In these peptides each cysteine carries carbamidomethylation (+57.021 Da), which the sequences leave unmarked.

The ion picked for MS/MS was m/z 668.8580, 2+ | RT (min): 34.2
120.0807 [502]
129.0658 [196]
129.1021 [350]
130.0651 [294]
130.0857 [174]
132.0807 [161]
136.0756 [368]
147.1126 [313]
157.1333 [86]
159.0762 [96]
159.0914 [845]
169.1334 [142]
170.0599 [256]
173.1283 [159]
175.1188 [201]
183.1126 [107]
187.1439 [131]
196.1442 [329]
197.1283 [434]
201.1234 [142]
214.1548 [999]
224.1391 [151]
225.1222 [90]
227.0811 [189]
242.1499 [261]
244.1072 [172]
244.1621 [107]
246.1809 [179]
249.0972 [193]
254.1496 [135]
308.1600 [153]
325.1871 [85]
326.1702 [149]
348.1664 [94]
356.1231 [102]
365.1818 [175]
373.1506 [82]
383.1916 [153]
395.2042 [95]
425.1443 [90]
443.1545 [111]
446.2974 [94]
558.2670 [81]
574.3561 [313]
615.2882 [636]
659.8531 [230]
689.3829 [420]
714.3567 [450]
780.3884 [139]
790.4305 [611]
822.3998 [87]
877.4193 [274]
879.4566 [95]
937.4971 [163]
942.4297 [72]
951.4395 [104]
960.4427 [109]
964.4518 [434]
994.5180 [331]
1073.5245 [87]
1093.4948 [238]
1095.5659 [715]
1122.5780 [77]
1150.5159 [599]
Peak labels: 147.1126 -> y1, 246.1809 -> y2, 446.2974 -> y4, 574.3561 -> y6, 689.3829 -> y7, 790.4305 -> y8, 937.4971 -> y9, 994.5180 -> y10, 1095.5659 -> y11, 242.1499 -> b2, 129.1021 -> y1-H2O, 130.0857 -> y1-NH3, 224.1391 -> b2-H2O, 225.1222 -> b2-NH3, 325.1871 -> b3-H2O, 326.1702 -> b3-NH3, 383.1916 -> b4-NH3, 960.4427 -> b10-H2O, 1073.5245 -> b11-H2O, 214.1548 -> a2, 659.8531 -> precursor-H2O 2+, 120.0807 -> imm. F
Suggested sequence: QITGFTN[Deamidated]GASIVK
Assignment confidence: 0.99
PTMs: deamidation on N7; Formula: C59H97N15O20; Monoisotopic mass: 1335.7034 Da; Precursor mass error: -1.5 ppm; Explained intensity: 42%; Bonds covered: 9 of 12; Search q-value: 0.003

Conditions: Peptides were generated by digestion with trypsin. Instrument: Q Exactive HF (fragmentation by HCD).